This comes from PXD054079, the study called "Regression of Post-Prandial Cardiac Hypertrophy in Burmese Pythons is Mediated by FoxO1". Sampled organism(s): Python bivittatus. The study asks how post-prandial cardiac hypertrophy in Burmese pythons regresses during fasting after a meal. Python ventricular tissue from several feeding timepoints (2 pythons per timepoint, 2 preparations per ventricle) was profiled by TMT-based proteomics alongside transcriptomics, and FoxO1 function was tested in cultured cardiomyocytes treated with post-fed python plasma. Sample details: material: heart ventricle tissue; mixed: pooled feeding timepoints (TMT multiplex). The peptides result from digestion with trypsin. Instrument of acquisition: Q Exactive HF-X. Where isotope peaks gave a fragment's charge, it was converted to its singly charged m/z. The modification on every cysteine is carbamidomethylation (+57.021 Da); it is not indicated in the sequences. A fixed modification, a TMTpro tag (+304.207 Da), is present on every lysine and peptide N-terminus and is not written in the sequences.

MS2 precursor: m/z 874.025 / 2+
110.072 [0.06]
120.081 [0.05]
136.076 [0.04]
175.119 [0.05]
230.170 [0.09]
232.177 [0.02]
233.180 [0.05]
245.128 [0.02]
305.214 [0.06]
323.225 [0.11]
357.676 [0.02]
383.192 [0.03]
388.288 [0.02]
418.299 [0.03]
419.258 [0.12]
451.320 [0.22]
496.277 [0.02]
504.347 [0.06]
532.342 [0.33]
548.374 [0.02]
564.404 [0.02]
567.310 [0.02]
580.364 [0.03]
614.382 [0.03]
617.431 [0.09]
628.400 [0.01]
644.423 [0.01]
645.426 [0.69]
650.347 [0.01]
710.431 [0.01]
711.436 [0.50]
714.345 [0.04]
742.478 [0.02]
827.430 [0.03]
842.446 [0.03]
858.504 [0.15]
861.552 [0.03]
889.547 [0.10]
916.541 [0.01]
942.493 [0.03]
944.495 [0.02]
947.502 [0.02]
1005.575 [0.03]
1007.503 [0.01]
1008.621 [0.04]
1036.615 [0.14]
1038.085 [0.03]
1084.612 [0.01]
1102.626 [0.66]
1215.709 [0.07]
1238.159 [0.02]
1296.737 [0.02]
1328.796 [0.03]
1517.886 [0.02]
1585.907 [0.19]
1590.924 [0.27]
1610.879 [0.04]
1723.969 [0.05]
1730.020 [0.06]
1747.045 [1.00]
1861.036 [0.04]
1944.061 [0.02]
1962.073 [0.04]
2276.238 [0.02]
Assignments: 451.32 is y1 +K; 614.38 is y2 +Y; 711.44 is y3 +P; 858.50 is y4 +F; 1005.58 is y5 +F; 1102.63 is y6 +P; 1215.71 is y7 +L; 1328.80 is y8 +L; 419.26 is b1 +N; 532.34 is b2 +L; 645.43 is b3 +L; 742.48 is b4 +P; 889.55 is b5 +F; 1036.62 is b6 +F; 1296.74 is b8 +PY; 628.40 is b3-NH3; 504.35 is a2; 617.43 is a3; 861.55 is a5; 1008.62 is a6; 1747.05 is p; 245.13 is internal PF; 120.08 is Imm-F; 136.08 is Imm-Y; 305.21 is tag ion
Possible peptides: {"NLLPFFPYK": "99%"}
Modified residues: only the fixed ones | Formula: C75[13C]14H133N13[15N]4O18 | Intensity explained: 73% | Taxon: Python bivittatus | Neutral mass: 1746.035 Da